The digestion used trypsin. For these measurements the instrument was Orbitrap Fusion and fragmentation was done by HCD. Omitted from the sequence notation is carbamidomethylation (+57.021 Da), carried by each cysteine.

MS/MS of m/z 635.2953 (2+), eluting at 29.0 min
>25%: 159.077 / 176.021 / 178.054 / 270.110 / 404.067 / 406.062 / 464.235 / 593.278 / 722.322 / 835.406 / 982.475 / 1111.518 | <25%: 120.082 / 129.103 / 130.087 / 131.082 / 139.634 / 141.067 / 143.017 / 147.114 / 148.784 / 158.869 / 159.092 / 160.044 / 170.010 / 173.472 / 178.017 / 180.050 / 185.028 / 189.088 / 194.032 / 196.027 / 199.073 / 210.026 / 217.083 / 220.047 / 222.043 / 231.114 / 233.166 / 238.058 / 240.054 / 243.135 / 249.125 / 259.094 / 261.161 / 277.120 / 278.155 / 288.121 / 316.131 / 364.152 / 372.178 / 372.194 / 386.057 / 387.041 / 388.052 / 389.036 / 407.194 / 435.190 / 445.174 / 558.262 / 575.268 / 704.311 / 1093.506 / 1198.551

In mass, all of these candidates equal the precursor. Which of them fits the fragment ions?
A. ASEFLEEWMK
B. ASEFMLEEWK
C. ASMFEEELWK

A - ASEFLEEWMK. Matches (b and y ions) = 12 for A, 8 for B and 4 for C.

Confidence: secure, 99%
Explained peaks:
- 120.082: imm F
- 129.103: y1-H2O
- 130.087: y1-NH3
- 131.082: a2
- 141.067: b2-H2O
- 147.114: y1
- 159.077: b2
- 159.092: imm W
- 189.088: int. SE-CO
- 199.073: int. SE-H2O
- 217.083: int. SE
- 233.166: int. FL-CO
- 243.135: int. LE
- 249.125: int. EF-CO
- 259.094: int. EE
- 261.161: int. FL
- 270.110: b3-H2O
- 277.120: int. EF
- 278.155: y2
- 288.121: b3
- 316.131: int. EW
- 364.152: int. SEF
- 372.178: int. LEE
- 407.194: a4
- 435.190: b4
- 445.174: int. EEW
- 464.235: y3
- 558.262: int. LEEW
- 575.268: y4-H2O
- 593.278: y4
- 704.311: y5-H2O
- 722.322: y5
- 835.406: y6
- 982.475: y7
- 1093.506: y8-H2O
- 1111.518: y8
- 1198.551: y9